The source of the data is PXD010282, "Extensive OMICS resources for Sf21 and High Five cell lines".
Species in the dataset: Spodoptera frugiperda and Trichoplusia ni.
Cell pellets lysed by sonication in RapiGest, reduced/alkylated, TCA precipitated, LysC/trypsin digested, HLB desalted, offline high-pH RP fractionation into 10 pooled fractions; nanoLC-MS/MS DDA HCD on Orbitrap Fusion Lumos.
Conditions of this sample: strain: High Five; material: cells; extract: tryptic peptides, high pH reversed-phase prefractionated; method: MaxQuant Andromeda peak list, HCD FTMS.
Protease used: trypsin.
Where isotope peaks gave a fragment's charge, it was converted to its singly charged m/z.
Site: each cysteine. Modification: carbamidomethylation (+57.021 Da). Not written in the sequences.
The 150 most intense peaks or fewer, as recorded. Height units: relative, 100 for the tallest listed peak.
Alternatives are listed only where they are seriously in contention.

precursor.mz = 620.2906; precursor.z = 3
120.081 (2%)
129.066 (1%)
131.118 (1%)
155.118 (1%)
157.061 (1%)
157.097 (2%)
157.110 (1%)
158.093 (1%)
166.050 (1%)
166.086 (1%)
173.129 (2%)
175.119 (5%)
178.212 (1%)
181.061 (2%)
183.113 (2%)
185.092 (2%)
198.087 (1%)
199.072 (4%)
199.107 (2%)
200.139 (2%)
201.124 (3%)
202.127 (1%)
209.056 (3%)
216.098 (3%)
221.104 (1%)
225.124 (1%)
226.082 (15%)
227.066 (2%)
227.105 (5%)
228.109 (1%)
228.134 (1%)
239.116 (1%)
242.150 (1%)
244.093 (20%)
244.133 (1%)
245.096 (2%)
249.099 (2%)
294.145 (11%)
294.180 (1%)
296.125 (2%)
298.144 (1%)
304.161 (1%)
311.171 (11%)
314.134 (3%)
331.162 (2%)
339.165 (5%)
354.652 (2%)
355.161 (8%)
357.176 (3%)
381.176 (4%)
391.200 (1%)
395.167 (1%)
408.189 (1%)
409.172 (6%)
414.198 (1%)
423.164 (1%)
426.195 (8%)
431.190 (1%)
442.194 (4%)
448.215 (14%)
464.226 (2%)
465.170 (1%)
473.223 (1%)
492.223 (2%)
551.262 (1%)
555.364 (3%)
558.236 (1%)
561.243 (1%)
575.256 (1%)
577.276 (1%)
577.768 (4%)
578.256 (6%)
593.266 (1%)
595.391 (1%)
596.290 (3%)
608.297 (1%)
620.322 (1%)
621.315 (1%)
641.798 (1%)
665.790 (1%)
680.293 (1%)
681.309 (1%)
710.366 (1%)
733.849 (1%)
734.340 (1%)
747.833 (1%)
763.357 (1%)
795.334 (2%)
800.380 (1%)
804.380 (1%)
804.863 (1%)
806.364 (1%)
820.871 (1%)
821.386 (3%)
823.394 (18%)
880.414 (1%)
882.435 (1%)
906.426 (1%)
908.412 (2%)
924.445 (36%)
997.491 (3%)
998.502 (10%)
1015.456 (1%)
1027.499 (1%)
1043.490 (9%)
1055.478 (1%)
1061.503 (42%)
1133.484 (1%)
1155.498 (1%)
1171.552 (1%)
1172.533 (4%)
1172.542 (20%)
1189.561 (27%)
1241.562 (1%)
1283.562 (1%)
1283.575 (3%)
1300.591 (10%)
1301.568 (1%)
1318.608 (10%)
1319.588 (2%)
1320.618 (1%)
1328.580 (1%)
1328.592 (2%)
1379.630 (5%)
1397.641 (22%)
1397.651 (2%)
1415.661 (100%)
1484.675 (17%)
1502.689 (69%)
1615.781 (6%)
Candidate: ENISPEQHTDLFGSER [very high, 99%]
Modified residues: none; Chemical formula: C78H119N23O30; Bonds covered: 12 of 15; Species: Trichoplusia ni; Observed mass: 1857.850 Da
Peak labels: 175.119 -> y1, 304.161 -> y2, 448.215 -> y4, 298.144 -> y5 2+, 823.394 -> y7, 924.445 -> y8, 1061.503 -> y9, 1189.561 -> y10, 1318.608 -> y11, 1415.661 -> y12, 1502.689 -> y13, 1615.781 -> y14, 244.093 -> b2, 357.176 -> b3, 157.110 -> y1-H2O, 158.093 -> y1-NH3, 431.190 -> y4-NH3, 577.276 -> y5-H2O, 578.256 -> y5-NH3, 806.364 -> y7-NH3, 906.426 -> y8-H2O, 1043.490 -> y9-H2O, 1171.552 -> y10-H2O, 1172.533 -> y10-NH3, 1300.591 -> y11-H2O, 1301.568 -> y11-NH3, 1397.641 -> y12-H2O, 1484.675 -> y13-H2O, 226.082 -> b2-H2O, 227.066 -> b2-NH3, 339.165 -> b3-H2O, 426.195 -> b4-H2O, 1133.484 -> b10-H2O, 216.098 -> a2, 157.097 -> int(SP-CO), 173.129 -> int(IS-CO), 183.113 -> int(IS-H2O), 185.092 -> int(SP), 199.107 -> int(PE-CO), 200.139 -> int(NI-CO), 201.124 -> int(IS), 221.104 -> int(HT-H2O), 227.105 -> int(PE), 228.134 -> int(NI), 239.116 -> int(HT), 296.125 -> int(SPE-H2O), 314.134 -> int(SPE), 355.161 -> int(PEQ), 395.167 -> int(EQH), 442.194 -> int(SPEQ), 492.223 -> int(PEQH), 593.266 -> int(PEQHT), 120.081 -> F immonium, 202.127 -> int(IS) iso1, 228.109 -> int(PE) iso1, 245.096 -> b2 iso1